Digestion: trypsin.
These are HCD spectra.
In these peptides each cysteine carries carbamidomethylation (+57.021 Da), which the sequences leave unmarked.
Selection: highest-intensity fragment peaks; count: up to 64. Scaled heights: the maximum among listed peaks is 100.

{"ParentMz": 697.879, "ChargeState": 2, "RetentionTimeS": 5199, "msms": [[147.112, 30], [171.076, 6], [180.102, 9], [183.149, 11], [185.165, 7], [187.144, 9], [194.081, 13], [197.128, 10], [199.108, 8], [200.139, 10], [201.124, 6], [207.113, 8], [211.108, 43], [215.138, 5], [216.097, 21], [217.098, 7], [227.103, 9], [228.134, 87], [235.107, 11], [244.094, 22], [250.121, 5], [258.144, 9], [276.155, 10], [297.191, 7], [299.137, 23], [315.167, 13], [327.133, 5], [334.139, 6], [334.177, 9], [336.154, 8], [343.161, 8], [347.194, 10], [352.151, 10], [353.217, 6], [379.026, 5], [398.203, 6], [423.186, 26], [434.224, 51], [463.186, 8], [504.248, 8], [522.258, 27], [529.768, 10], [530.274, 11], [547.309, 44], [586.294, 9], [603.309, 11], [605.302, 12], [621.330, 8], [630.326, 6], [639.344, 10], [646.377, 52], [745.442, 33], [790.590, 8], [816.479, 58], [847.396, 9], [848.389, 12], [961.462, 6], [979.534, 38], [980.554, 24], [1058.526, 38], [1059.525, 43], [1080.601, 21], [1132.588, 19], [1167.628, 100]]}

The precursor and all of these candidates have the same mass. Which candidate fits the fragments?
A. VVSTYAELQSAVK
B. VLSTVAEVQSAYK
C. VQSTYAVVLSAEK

VQSTYAVVLSAEK, candidate C. Count the b and y ions that match: 2 for A, 1 for B and 13 for C.

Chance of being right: 99%
Annotated peaks:
| m/z | ion |
|---|---|
| 147.112 | y1+ |
| 200.139 | a2+ |
| 201.124 | internal-LS |
| 207.113 | internal-YA-CO |
| 211.108 | b2-NH3+ |
| 216.097 | internal-QS |
| 228.134 | b2+ |
| 235.107 | internal-YA |
| 258.144 | y2-H2O+ |
| 276.155 | y2+ |
| 315.167 | b3+ |
| 334.139 | internal-STY-H2O |
| 334.177 | internal-YAV |
| 336.154 | internal-TYA |
| 347.194 | y3+ |
| 352.151 | internal-STY |
| 398.203 | b4-H2O+ |
| 423.186 | internal-STYA |
| 434.224 | y4+ |
| 530.274 | y5-NH3+ |
| 547.309 | y5+ |
| 639.344 | y12-H2O++ |
| 646.377 | y6+ |
| 745.442 | y7+ |
| 816.479 | y8+ |
| 979.534 | y9+ |
| 1080.601 | y10+ |
| 1167.628 | y11+ |